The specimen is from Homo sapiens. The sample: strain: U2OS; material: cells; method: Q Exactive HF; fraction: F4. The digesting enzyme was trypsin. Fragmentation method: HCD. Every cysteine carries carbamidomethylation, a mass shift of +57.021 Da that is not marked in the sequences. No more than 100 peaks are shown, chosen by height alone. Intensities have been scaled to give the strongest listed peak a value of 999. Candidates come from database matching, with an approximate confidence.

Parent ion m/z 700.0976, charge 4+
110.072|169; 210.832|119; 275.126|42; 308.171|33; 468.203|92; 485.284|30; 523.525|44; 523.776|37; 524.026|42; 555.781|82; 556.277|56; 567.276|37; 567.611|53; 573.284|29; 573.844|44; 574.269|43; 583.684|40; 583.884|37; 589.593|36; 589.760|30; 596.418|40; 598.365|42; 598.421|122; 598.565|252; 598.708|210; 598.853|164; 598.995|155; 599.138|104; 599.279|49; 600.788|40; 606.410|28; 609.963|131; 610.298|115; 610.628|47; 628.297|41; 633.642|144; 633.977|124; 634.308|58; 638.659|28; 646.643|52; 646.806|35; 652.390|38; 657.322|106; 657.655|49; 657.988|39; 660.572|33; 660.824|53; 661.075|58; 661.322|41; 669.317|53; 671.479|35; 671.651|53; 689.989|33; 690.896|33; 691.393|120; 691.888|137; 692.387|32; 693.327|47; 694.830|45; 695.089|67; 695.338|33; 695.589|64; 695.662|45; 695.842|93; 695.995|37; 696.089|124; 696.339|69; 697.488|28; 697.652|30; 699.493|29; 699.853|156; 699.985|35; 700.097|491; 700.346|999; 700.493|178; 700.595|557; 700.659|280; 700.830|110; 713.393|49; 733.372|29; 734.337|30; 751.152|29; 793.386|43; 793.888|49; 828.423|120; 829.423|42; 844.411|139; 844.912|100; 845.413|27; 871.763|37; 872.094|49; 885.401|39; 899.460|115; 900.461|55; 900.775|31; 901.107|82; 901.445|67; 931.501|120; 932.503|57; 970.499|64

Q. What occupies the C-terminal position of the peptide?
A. It is arginine (R).

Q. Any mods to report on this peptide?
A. Yes, the peptide is modified: deamidation on N20.

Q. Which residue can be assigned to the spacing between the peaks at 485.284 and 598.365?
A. Delta = 113.081; match: leucine or isoleucine (L/I) (residue mass 113.084).

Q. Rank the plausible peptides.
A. PSGQTEREPKPGPSHNQAAN[Deamidated]DIVNPR
Match confidence: confident, 99%
Could also be: nothing close

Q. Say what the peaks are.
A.
* 110.072 = immonium H
* 485.284 = y4
* 555.781 = b10++
* 556.277 = b10++ isotope
* 567.276 = b16+++
* 567.611 = b16+++ isotope
* 598.365 = y5
* 609.963 = b17+++
* 610.298 = b17+++ isotope
* 610.628 = b17+++ 2nd isotope
* 633.642 = b18+++
* 633.977 = b18+++ isotope
* 634.308 = b18+++ 2nd isotope
* 657.322 = b19+++
* 657.655 = b19+++ isotope
* 657.988 = b19+++ 2nd isotope
* 695.662 = b20+++
* 695.842 = p-NH3++++
* 695.995 = b20+++ isotope
* 696.089 = p-NH3++++ isotope
* 696.339 = p-NH3++++ 2nd isotope
* 700.097 = p++++
* 700.346 = p++++ isotope
* 700.595 = p++++ 2nd isotope
* 713.393 = y6
* 733.372 = y20+++
* 793.386 = b15++
* 793.888 = b15++ isotope
* 828.423 = y7
* 829.423 = y7 isotope
* 844.411 = y16++
* 844.912 = y16++ isotope
* 845.413 = y16++ 2nd isotope
* 871.763 = y24+++
* 872.094 = y24+++ isotope
* 885.401 = b8
* 899.460 = y8
* 900.461 = y8 isotope
* 900.775 = y25+++
* 901.107 = y25+++ isotope
* 901.445 = y25+++ 2nd isotope
* 970.499 = y9

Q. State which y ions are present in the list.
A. y4, y5, y6, y7, y8, y9, y16, y20, y24 and y25.